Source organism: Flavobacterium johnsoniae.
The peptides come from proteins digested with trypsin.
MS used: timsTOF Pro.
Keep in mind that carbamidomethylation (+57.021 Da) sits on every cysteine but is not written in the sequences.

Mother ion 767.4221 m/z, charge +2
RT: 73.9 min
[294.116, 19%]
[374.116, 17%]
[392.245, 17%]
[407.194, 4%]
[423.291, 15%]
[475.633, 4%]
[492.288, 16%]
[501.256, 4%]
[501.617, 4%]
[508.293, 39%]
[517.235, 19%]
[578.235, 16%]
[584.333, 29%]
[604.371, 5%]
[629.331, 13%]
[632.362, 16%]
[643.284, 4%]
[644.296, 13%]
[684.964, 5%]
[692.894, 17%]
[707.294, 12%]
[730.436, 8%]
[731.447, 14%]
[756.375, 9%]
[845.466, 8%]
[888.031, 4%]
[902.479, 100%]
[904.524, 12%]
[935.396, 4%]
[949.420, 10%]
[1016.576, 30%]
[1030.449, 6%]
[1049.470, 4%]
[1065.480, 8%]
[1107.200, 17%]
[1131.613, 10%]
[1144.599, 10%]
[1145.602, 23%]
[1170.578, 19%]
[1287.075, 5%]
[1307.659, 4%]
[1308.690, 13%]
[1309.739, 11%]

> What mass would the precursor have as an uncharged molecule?
It comes to 1532.830 Da, via (m/z − 1.00728) × 2.

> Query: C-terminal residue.
K (lysine).

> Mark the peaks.
374.116	DEE internal
508.293	y9++
604.371	a5
632.362	b5
730.436	y6
845.466	y7
902.479	y8
1144.599	y10
1307.659	y11

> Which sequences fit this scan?
ILYEIGDEELVLK
Assignment confidence: 99%

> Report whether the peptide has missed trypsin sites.
Missed sites: 0.

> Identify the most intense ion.
The peak at m/z 902.479 belongs to y8, i.e. the last 8 residues (GDEELVLK), charge 1+.

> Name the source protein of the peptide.
Helix-turn-helix domain protein (Fjoh_3445, A5FEA4), residues 68 to 80.